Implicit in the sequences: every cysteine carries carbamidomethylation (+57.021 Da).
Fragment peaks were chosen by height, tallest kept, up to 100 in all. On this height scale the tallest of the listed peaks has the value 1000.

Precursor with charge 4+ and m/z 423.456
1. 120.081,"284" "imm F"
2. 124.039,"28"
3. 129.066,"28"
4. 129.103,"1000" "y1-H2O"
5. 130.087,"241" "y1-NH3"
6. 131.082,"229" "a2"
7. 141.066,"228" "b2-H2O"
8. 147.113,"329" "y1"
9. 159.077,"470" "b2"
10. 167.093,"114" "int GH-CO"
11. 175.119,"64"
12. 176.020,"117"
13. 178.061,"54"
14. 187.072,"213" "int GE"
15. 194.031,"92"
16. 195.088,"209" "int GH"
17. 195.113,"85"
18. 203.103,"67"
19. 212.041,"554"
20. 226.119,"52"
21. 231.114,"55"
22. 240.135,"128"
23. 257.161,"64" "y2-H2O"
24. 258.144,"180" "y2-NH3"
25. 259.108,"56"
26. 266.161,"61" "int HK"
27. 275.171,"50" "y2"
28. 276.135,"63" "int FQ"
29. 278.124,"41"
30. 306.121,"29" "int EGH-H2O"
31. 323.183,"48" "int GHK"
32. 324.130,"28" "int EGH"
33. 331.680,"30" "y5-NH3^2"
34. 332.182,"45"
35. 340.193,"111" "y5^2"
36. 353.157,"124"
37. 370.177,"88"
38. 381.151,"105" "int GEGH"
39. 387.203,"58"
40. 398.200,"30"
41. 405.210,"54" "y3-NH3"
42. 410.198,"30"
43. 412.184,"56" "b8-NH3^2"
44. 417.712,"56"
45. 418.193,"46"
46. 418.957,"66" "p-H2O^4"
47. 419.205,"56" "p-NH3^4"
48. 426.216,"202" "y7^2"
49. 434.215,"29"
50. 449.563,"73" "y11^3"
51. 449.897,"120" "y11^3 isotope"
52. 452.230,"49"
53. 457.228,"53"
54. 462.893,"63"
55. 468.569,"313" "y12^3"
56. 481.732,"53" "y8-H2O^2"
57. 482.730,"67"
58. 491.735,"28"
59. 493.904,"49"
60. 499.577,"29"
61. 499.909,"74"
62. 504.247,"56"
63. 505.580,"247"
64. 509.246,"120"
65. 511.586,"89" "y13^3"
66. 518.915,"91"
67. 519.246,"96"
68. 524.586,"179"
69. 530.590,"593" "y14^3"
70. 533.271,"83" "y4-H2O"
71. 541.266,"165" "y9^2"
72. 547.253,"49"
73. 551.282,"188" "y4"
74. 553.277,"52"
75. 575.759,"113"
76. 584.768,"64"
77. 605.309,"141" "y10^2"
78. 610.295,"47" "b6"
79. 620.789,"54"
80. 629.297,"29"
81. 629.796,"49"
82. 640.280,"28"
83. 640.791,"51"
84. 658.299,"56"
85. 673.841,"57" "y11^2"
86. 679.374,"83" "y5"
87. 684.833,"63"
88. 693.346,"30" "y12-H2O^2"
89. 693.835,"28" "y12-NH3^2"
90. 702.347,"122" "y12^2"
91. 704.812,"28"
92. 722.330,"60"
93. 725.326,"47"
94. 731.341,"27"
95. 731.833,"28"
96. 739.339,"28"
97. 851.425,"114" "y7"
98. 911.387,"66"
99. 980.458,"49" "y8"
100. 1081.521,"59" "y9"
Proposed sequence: TGEGHKTEGDKEFQK - 99%
Chemical formula: C71H111N21O27
Backbone bonds with an ion: 12 of 14
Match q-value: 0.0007
Protein: Golgi associated RAB2 interactor family member 4 (Garin4, B7XG49)
Protein positions: 447-461
Neutral mass: 1689.795 Da
Stretches of unproven order: G9-D10, E12-F13

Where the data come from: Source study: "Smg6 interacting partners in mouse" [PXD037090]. Biological source: Mus musculus. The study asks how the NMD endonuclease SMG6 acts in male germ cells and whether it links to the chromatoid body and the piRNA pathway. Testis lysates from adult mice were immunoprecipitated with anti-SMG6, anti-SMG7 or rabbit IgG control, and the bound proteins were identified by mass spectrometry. Sample conditions: material: testis lysate; treatment: immunoprecipitation with anti-SMG6. Protein cleavage by trypsin. Fragmentation by HCD; spectra measured on LTQ Orbitrap Elite.